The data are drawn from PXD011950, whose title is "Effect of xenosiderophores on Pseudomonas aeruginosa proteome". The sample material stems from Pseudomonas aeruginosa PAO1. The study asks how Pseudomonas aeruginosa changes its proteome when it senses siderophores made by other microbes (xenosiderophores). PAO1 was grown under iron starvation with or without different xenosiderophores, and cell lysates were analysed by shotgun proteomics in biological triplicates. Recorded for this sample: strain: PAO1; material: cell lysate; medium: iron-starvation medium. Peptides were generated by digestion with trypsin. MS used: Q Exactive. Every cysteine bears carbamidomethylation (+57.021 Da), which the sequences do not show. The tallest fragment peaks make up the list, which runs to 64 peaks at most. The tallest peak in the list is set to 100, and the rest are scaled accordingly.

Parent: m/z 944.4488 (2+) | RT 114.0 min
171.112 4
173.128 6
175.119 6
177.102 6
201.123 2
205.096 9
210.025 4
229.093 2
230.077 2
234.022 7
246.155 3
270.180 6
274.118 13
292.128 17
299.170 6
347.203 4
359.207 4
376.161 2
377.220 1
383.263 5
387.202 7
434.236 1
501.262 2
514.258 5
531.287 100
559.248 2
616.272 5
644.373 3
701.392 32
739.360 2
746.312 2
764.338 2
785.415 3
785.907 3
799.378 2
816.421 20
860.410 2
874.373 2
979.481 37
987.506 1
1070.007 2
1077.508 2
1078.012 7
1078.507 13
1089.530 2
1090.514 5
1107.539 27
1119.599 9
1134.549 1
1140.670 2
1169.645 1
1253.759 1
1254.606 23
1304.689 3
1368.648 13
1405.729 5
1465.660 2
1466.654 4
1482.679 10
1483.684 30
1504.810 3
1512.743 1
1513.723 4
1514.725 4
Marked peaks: 175.12 is y1 +R | 246.16 is y2 +A | 347.20 is y3 +T | 434.24 is y4 +S | 531.29 is y5 +P | 644.37 is y6 +I | 701.39 is y7 +G | 816.42 is y8 +D | 979.48 is y9 +Y | 1107.54 is y10 +Q | 1254.61 is y11 +F | 1368.65 is y12 +N | 1483.68 is y13 +N(deam) | 205.10 is b2 +GF | 292.13 is b3 +S | 514.26 is y5-NH3 | 1089.53 is y10-H2O | 1090.51 is y10-NH3 | 1465.66 is y13-H2O | 1466.65 is y13-NH3 | 274.12 is b3-H2O | 387.20 is b4-H2O | 616.27 is b6-H2O | 177.10 is a2 | 171.11 is int GI | 173.13 is int SI-CO | 201.12 is int SI | 230.08 is int N(deam)N
Candidates:
#1 GFSIN(deam)NFQYDGIPSTAR (95%)
Calculated mass: 1886.8799 Da
Error: +1.7 ppm
Intensity explained: 75%
Bond coverage: 15 of 16
Source protein: Ferripyoverdine receptor (fpvA, P48632)
Protein positions: 211-227
Precursor neutral mass: 1886.883 Da